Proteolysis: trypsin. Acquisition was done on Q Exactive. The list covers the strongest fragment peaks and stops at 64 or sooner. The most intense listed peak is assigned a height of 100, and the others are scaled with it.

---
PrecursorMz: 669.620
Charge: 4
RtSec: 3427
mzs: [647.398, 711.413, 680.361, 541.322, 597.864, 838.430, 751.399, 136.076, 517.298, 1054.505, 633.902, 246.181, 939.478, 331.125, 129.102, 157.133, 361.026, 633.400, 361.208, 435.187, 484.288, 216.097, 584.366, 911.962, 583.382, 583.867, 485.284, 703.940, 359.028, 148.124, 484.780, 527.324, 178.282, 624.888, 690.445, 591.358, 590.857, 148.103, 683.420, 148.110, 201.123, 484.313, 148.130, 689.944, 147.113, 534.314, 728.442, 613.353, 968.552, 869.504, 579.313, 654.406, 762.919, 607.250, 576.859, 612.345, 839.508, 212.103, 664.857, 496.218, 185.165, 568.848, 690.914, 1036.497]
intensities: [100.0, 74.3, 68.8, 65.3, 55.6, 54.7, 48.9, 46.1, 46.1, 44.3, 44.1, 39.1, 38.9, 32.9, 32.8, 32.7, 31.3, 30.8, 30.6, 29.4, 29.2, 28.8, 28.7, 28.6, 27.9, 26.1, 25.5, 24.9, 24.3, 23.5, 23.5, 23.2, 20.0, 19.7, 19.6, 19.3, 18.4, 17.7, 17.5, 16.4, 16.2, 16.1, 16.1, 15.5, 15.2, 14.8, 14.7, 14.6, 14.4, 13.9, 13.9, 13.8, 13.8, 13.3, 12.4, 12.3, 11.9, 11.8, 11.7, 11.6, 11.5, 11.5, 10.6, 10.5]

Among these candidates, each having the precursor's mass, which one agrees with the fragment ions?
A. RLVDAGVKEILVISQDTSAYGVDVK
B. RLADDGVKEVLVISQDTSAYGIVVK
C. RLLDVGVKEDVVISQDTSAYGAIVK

Answer: A (RLVDAGVKEILVISQDTSAYGVDVK). Matches (b and y ions) = 20 for A, 2 for B and 3 for C.

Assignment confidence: 0.99
Peak assignments:
ion	m/z
y1-H2O	129.10
imm(Y)	136.08
y1	147.11
internal IS	201.12
internal SQ	216.10
y2	246.18
internal SQD	331.13
y3	361.21
internal YGVD	435.19
b4	484.29
internal KEIL	484.31
b9 2+	484.78
b9 2+ M+1	485.28
y5	517.30
b10 2+	541.32
b11 2+	597.86
b6	612.35
b17 3+	613.35
b12 2+	647.40
y6	680.36
a7	683.42
b13 2+	703.94
b7	711.41
y7	751.40
y8	838.43
b8	839.51
y9	939.48
b9	968.55
y10-H2O	1036.50
y10	1054.51